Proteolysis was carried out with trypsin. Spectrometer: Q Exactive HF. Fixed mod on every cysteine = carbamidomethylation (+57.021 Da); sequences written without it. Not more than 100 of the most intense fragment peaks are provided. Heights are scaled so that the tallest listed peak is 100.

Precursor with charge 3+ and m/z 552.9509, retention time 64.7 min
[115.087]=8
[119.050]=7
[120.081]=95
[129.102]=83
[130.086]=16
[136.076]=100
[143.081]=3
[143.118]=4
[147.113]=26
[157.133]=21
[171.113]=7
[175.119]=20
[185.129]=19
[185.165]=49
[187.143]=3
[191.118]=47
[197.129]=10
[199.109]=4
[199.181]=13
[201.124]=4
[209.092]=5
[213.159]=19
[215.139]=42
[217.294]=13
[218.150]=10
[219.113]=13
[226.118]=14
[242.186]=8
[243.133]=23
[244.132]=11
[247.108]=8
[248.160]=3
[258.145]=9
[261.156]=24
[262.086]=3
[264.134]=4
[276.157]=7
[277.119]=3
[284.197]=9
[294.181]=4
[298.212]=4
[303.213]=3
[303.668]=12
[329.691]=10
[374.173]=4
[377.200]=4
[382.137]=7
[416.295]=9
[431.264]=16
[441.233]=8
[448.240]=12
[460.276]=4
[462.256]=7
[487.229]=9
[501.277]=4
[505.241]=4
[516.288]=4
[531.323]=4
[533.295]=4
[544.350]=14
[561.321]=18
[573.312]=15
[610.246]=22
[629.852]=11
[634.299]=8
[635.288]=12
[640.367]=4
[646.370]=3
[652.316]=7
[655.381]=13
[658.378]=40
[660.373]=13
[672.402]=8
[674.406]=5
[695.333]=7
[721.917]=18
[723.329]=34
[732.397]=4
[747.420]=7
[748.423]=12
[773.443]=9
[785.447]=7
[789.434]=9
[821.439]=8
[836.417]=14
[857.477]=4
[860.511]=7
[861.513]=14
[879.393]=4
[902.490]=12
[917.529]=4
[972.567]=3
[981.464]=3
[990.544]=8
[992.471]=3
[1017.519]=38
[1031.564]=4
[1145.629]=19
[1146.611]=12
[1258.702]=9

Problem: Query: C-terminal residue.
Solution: K, that is, lysine.

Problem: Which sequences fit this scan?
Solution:
- IDHQ(deam)DLLYPTLEAK	95%

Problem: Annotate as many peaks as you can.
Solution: y1 (147.113) | y2 (218.150) | y4 (460.276) | y5 (561.321) | y6 (658.378) | y6²⁺ (329.691) | y7 (821.439) | b5 (610.246) | b6 (723.329) | b7 (836.417) | y1-H2O (129.102) | y1-NH3 (130.086) | y6-H2O (640.367) | y10-NH3²⁺ (573.312) | b8-H2O (981.464) | a2 (201.124) | a6 (695.333) | internal DHQ(deam) (382.137) | internal PTLE (441.233) | immonium Y (136.076)

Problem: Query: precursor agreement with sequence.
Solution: The error is -5.9 ppm relative to the theoretical m/z of 552.9542.

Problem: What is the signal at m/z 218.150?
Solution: It is y2 at m/z 218.150: the last 2 residues (AK), charge 1+.

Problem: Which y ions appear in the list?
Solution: y1, y2, y4, y5, y6 and y7.

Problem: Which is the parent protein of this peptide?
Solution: Protein translocase subunit SecA (secA, Q8DSF0), residues 402 to 415.